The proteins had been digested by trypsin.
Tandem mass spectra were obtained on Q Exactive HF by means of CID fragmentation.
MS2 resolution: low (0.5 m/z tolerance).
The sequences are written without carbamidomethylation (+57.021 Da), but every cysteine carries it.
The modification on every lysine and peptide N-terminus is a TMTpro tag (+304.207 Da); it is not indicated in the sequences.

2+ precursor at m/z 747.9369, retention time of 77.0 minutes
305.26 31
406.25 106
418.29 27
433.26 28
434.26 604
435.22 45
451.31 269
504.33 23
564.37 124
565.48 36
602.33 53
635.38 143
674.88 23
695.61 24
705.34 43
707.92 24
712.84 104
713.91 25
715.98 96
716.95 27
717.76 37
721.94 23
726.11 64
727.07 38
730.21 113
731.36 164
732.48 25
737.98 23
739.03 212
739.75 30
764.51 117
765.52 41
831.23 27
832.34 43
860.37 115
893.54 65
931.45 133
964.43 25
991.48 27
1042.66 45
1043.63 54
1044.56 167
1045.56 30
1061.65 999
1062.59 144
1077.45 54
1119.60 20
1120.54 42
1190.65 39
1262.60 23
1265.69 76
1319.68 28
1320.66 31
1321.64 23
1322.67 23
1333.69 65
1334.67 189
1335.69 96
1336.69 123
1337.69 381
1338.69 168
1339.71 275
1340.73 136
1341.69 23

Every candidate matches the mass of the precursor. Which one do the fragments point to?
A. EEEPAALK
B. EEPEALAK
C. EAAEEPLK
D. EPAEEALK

Chosen: D (EPAEEALK). The b and y ions that match come to 8 for A, 7 for B, 7 for C and 13 for D.

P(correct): 0.99
Fragment ions:
406.25,a1
433.26,y1-H2O
434.26,b1
435.22,b1 isotope
451.31,y1
564.37,y2
565.48,y2 isotope
602.33,b3
635.38,y3
731.36,b4
732.48,b4 isotope
739.03,precursor-H2O²⁺
764.51,y4
765.52,y4 isotope
860.37,b5
893.54,y5
931.45,b6
1043.63,y7-H2O
1044.56,b7
1045.56,b7 isotope
1061.65,y7
1062.59,y7 isotope